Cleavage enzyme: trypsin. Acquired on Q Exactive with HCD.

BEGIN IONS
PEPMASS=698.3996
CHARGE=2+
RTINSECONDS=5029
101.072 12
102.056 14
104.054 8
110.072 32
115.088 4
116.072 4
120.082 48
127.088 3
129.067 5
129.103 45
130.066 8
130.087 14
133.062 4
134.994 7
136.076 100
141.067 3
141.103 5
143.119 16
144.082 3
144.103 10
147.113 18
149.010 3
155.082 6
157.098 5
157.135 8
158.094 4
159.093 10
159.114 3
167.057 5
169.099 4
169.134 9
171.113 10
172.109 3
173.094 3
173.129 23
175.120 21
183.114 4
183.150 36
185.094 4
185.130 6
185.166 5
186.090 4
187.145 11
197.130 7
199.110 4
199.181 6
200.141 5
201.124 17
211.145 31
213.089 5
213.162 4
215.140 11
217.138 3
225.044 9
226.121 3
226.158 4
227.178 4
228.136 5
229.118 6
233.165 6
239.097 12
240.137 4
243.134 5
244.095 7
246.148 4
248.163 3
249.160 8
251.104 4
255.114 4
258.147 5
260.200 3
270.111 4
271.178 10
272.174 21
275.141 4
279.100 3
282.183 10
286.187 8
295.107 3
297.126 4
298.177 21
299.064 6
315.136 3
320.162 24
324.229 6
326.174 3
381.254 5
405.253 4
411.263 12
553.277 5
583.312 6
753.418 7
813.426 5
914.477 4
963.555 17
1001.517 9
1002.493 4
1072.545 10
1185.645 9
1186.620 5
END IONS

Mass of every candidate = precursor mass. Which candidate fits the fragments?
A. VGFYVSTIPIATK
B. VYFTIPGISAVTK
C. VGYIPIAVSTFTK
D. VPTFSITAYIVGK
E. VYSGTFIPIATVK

The answer is C. b and y ions with a match: 3 for A, 2 for B, 7 for C, 3 for D and 1 for E.

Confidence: 99%
What each peak is: 136.08 Imm-Y, 120.08 Imm-F, 129.10 a2, 320.16 b3, 147.11 y1, 963.56 y9, 130.09 y1-NH3, 282.18 internal-PIA, 753.42 y7, 583.31 y5, 324.23 internal-IPI, 157.10 b2, 381.25 internal-PIAV, 258.15 internal-AVS, 240.14 internal-AVS-H2O, 248.16 y2